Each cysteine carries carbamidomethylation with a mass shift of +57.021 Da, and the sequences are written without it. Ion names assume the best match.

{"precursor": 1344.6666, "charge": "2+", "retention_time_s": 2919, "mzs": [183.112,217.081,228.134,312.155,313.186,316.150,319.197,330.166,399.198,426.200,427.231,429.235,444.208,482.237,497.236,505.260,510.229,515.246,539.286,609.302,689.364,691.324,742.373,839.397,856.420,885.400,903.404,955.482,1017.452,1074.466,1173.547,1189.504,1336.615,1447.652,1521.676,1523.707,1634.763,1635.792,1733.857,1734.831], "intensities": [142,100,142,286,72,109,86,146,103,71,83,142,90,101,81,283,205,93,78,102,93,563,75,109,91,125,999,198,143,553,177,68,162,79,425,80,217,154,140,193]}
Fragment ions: y3 = 319.20, y5 = 505.26, y7 = 691.32, y9 = 903.40, y10 = 1017.45, y11 = 1074.47, y12 = 1173.55, y13 = 1336.62, y15 = 1521.68, y16 = 1634.76, b3 = 330.17, b4 = 429.24, b7 = 742.37, b8 = 856.42, b9 = 955.48, y9-H2O = 885.40, y14-NH3 = 1447.65, b2-H2O = 183.11, b3-H2O = 312.16, b5-H2O = 539.29, b8-NH3 = 839.40, internal SE = 217.08, internal VQ = 228.13, internal NVV = 313.19, internal SEV = 316.15, internal ANNV = 399.20, internal NNVV = 427.23, internal SEVQ = 444.21
Best candidate: ISEVQANNVVLGQYVGNPDGEGEATK (almost certain, 99%)
Calculated mass: 2687.3039 Da
Mass error: +5.5 ppm
Intensity explained: 81%
Bonds covered: 15 of 25
Protein's organism: Homo sapiens
Observed mass: 2687.319 Da

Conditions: In terms of species, the sample is from Homo sapiens. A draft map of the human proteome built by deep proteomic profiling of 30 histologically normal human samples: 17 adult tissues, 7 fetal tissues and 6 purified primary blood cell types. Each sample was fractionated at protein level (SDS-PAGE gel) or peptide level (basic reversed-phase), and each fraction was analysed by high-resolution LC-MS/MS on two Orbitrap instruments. The technique used to fragment the peptides was HCD.